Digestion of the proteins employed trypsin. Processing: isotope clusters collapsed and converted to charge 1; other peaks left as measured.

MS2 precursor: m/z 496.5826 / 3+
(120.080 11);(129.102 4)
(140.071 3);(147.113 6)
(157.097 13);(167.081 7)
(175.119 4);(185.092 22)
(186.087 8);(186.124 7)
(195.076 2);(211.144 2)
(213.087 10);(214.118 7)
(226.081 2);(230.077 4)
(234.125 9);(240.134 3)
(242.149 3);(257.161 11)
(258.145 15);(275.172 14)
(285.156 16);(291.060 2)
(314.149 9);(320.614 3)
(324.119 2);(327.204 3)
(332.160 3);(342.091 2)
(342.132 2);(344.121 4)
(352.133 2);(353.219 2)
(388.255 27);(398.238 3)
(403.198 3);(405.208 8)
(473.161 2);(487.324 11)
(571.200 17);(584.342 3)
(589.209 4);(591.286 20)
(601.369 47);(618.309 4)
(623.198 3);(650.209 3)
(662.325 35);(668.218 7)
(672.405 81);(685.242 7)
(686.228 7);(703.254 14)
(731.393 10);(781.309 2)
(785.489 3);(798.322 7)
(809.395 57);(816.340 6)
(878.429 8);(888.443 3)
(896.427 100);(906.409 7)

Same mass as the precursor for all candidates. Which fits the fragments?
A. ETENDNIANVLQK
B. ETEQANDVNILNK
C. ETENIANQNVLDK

A fits best. Matched b and y ions stand at 10 for A, 3 for B and 1 for C.

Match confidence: firm
Interpreted peaks:
147.113: y(1)+
275.172: y(2)+
388.255: y(3)+
487.324: y(4)+
601.369: y(5)+
672.405: y(6)+
785.489: y(7)+
589.209: b(5)+
703.254: b(6)+
816.340: b(7)+
129.102: y(1)-H2O+
257.161: y(2)-H2O+
258.145: y(2)-NH3+
584.342: y(5)-NH3+
213.087: b(2)-H2O+
342.132: b(3)-H2O+
571.200: b(5)-H2O+
685.242: b(6)-H2O+
686.228: b(6)-NH3+
798.322: b(7)-H2O+
285.156: int ANV
327.204: int NVL
344.121: int NDN
398.238: int IANV
473.161: int ENDN